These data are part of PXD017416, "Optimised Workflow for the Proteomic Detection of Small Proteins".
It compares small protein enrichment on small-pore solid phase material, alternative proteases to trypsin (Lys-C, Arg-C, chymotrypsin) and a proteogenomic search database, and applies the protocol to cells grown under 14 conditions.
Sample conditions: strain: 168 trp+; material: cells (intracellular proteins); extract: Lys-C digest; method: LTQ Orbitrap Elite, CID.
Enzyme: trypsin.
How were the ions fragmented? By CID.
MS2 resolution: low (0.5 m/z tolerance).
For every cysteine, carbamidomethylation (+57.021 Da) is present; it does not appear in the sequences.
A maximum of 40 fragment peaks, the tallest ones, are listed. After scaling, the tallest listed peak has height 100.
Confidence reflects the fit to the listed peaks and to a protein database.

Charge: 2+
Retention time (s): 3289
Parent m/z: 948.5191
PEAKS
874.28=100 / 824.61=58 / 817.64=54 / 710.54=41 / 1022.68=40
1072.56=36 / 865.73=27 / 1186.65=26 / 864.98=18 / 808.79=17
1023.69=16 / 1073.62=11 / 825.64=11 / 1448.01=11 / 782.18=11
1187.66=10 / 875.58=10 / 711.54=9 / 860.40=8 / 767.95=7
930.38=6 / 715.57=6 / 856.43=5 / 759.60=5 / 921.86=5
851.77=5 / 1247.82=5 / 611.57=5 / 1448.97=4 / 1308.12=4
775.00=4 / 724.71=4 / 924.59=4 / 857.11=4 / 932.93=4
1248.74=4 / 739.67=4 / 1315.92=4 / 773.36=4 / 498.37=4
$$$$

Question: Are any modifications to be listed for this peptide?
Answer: Modifications to report: none.

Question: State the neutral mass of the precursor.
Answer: Multiplying (m/z − 1.00728) by 2 gives a neutral mass of 1895.024 Da.

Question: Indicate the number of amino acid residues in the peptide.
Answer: 17 residues in total.

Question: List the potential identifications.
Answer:
  RLIDIVNPTPQTVDALM, very high

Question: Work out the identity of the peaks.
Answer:
- b4, 498.37
- b5, 611.57
- b6, 710.54
- b6 isotope, 711.54
- b14(2+), 782.18
- b15(2+), 817.64
- b7, 824.61
- b7 isotope, 825.64
- y8-H2O, 856.43
- b16(2+), 874.28
- b9, 1022.68
- b9 isotope, 1023.69
- y10, 1072.56
- y10 isotope, 1073.62
- y11, 1186.65
- y11 isotope, 1187.66
- b11, 1247.82
- b11 isotope, 1248.74
- b13, 1448.01
- b13 isotope, 1448.97